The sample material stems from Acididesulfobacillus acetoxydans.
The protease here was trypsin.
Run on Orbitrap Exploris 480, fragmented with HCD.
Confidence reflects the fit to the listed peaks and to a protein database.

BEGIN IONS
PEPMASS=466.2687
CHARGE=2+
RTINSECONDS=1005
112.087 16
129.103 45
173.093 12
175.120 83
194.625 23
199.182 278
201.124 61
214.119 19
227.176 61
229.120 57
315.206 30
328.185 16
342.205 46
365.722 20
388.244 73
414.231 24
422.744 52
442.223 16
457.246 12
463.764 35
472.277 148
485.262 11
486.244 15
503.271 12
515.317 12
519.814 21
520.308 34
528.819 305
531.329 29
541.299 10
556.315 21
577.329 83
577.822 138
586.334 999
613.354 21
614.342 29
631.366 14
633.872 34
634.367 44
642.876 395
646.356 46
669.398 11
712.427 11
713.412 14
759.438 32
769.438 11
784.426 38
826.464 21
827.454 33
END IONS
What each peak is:
| m/z | ion |
|---|---|
| 175.120 | y1 |
| 531.329 | y5 |
| 646.356 | y6 |
| 759.438 | y7 |
| 173.093 | b2 |
| 112.087 | imm. R-NH3 |
Assignment: ATLDGVISR 90%
Modifications: none
Calculated monoisotopic mass: 930.5134 Da
Explained intensity: 6%
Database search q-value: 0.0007
Protein: threonine ammonia-lyase (DEACI_0163, A0A8S0XUL3)
Residues the ladder does not order: A1-T2, G5-S8
Likely interfering peptide: LLDIVNVKDGRR, charge 3, m/z 466.61; its peaks: b2 227.176, b3 342.205, y3 388.244, y4 503.271, y5 631.366